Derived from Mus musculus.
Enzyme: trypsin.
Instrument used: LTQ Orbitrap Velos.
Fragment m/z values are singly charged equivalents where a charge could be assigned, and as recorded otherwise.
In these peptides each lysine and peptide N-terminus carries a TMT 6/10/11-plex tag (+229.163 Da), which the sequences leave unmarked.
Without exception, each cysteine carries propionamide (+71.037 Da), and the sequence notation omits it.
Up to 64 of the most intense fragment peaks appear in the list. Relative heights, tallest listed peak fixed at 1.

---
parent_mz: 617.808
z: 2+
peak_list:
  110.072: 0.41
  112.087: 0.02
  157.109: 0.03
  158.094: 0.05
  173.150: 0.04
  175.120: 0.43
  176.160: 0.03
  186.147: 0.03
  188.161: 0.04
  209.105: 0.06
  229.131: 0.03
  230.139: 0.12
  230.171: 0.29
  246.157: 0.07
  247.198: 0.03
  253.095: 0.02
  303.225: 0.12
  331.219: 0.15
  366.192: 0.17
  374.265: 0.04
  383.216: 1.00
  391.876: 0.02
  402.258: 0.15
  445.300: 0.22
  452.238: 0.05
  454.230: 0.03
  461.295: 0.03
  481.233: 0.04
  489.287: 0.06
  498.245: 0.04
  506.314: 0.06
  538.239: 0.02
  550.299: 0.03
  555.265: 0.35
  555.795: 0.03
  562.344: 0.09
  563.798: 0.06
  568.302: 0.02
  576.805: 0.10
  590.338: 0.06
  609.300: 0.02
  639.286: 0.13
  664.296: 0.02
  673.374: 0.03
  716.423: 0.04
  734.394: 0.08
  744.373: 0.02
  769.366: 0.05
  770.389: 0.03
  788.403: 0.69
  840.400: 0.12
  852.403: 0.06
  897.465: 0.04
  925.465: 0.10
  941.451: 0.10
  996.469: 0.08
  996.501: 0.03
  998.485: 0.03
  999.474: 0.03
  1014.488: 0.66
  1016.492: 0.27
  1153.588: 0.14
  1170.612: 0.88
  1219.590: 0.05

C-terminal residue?
R (arginine).

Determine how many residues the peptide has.
Number of residues: 9.

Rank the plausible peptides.
TASTM[+15.9949]DHAR [firm]

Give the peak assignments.
y1 +R (175.120); y2 +A (246.157); y3 +H (383.216); y4 +D (498.245); b1 +T (331.219); b2 +A (402.258); b3 +S (489.287); b4 +T (590.338); b6 +M[+15.9949]D (852.403); y1-18 (157.109); y1-17 (158.094); y2-17 (229.131); y3-17 (366.192); y7-64 (769.366); y8-64 (840.400); b5-64 (673.374); b6-64 (788.403); b7-64 (925.465); b8-64 (996.501); a1 (303.225); a2 (374.265); a3 (461.295); a4 (562.344); prec-17(2+) (609.300); imm(H) (110.072); imm(R-17) (112.087); cleaved tag (230.171)